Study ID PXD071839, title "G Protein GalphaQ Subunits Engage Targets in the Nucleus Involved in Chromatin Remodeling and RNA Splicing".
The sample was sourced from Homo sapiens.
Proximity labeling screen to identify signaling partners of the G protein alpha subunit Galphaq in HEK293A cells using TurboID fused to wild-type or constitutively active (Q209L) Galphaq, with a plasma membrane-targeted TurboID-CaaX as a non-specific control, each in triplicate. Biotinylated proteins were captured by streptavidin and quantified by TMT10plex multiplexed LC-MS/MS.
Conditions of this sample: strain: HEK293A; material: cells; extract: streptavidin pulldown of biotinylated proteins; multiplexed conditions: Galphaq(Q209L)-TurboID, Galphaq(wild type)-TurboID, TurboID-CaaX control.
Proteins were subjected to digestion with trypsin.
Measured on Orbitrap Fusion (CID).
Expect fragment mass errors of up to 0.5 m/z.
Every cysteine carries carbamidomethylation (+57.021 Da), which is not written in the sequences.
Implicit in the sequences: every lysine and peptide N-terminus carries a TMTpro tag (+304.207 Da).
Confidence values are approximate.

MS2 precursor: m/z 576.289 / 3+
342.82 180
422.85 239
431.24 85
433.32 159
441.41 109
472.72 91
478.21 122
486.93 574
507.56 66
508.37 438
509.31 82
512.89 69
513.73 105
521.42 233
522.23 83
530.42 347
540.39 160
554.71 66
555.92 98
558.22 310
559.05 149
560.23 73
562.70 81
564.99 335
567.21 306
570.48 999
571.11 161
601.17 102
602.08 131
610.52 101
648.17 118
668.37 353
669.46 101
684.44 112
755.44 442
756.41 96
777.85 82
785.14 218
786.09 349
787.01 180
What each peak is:
y2 +GK	508.37
y3 +C	668.37
y4 +S	755.44
y8 2+	648.17
b3 +QHN	684.44
b3 2+	342.82
b4 2+ +C	422.85
b5 2+ +Q	486.93
b6 2+ +S	530.42
b7 2+ +C	610.52
b6-H2O 2+	521.42
y2 isotope	509.31
y3 isotope	669.46
y4 isotope	756.41
Possible sequences: {"QHNCQSCGK": 0.99}
Molecular formula: C57[13C]14H117N19[15N]4O22S2 | Calculated mass: 1725.8536 Da | Explained intensity: 42% | Bond coverage: 6 of 8 | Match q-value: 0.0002 | Source protein: Sal-like protein 3 (SALL3, Q9BXA9) | Species: Homo sapiens | Neutral mass: 1725.845 Da | Residues whose order the peaks leave open: H2-N3, G8-K9